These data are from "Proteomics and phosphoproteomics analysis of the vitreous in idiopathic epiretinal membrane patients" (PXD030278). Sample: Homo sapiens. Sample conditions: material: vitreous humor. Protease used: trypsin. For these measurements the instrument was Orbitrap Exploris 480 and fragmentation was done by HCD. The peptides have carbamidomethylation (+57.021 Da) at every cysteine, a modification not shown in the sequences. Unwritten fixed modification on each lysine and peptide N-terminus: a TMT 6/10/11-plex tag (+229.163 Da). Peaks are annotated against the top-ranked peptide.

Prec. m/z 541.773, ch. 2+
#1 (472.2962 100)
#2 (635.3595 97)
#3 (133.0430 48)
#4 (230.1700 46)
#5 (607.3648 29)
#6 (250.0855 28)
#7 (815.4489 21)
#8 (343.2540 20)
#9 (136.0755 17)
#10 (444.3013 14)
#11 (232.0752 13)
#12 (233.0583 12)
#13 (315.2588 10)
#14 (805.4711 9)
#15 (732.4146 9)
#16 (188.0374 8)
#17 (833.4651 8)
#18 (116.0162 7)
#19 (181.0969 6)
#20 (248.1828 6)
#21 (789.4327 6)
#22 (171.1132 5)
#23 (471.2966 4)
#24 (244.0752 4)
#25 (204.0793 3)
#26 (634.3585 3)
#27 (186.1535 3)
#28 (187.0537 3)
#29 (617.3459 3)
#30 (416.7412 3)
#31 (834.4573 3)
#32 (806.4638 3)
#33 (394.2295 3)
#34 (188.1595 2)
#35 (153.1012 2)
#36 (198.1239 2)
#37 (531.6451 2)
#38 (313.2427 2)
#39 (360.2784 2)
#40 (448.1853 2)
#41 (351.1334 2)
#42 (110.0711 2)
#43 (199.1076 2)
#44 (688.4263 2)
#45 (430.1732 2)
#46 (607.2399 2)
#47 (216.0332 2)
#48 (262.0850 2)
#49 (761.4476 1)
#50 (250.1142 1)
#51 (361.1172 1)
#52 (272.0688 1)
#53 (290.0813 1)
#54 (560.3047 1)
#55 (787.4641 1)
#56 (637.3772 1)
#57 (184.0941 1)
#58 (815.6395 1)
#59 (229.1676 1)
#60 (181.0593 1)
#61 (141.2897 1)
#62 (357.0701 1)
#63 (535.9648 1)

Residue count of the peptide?
A total of 7 residues.

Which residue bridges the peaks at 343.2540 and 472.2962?
Gap 129.0422: glutamate (E), residue mass 129.0426.

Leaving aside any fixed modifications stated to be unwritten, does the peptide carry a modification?
No modification to report.

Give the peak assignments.
472.2962 is b2; 635.3595 is b3; 133.0430 is immonium C(cam); 230.1700 is tag ion; 607.3648 is a3; 250.0855 is y2; 815.4489 is b5-H2O; 343.2540 is b1; 136.0755 is immonium Y; 444.3013 is a2; 232.0752 is y2-H2O; 315.2588 is a1; 732.4146 is b4; 833.4651 is b5; 181.0969 is internal PT-H2O; 171.1132 is internal PT-CO; 244.0752 is internal TC-H2O; 617.3459 is b3-H2O; 448.1853 is y4; 351.1334 is y3; 199.1076 is internal PT; 430.1732 is y4-H2O; 262.0850 is internal TC

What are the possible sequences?
LEYPTCA
Conf.: 95%
Other possibilities: none close

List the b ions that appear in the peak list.
b1, b2, b3, b4 and b5.

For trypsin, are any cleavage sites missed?
No missed sites.